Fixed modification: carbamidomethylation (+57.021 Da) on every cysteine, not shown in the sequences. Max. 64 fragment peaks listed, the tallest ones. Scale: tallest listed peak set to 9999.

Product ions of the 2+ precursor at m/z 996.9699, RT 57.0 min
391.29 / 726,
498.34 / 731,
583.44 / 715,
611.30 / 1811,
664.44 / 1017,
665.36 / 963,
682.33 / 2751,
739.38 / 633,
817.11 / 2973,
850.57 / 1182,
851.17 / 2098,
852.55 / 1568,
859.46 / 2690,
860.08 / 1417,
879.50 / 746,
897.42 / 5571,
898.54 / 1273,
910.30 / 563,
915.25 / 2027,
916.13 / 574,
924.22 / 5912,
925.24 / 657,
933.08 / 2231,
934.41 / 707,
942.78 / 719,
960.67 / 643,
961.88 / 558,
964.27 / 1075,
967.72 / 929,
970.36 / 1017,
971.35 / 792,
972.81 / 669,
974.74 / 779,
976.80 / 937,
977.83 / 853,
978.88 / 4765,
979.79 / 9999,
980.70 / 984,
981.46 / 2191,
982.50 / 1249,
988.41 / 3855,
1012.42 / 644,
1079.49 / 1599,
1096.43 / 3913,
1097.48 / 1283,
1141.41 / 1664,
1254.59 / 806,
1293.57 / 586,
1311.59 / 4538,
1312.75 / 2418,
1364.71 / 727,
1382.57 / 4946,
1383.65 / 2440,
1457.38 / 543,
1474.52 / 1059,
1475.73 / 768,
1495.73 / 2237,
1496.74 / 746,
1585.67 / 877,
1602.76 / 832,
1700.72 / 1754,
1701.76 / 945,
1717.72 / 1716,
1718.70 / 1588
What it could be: {"CSIHLAGLEDSQYKDEK": "99%"}
Mods: only the fixed ones
Precursor mass error: -0.3 ppm
Matched intensity: 63%
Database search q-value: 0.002
Protein: Protein arginine N-methyltransferase 1 (HMT1, P38074)
Protein positions: 166-182
Protein's organism: Saccharomyces cerevisiae
Interpreted peaks: 391.29 [y3], 498.34 [b4], 611.30 [b5], 664.44 [b6-H2O or y5-H2O], 682.33 [y5 or b6], 739.38 [b7], 817.11 [y14++], 852.55 [b8], 859.46 [b15++], 879.50 [y7-H2O], 897.42 [y7], 898.54 [y7 isotope], 924.22 [b16++], 981.46 [b9], 982.50 [b9 isotope], 988.41 [precursor-H2O++], 1012.42 [y8], 1096.43 [b10], 1097.48 [b10 isotope], 1141.41 [y9], 1254.59 [y10], 1311.59 [y11], 1312.75 [y11 isotope], 1364.71 [y12-H2O], 1382.57 [y12], 1383.65 [y12 isotope], 1474.52 [b13], 1495.73 [y13], 1496.74 [y13 isotope], 1585.67 [b14-NH3], 1602.76 [b14], 1700.72 [b15-NH3], 1701.76 [b15-NH3 isotope], 1717.72 [b15], 1718.70 [b15 isotope]

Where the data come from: Species sampled: Saccharomyces cerevisiae. The protein sample was treated with trypsin for digestion. Data acquired on LTQ Orbitrap. Fragment masses are of low resolution, good to about 0.5 m/z.